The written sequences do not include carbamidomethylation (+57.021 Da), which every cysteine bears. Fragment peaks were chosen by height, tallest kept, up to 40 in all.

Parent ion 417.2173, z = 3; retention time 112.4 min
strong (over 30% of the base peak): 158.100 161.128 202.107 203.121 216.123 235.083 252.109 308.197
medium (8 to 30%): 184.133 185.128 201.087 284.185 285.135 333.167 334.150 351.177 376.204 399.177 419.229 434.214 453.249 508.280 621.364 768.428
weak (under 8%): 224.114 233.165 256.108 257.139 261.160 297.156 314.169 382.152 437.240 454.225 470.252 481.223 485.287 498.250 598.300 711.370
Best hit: no confident match

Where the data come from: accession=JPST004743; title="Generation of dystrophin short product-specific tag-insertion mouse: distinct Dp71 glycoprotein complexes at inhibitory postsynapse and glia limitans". The sample comes from Mus musculus. Enzymatic digestion was performed using trypsin. Fragment spectra were generated by HCD and measured on Q Exactive.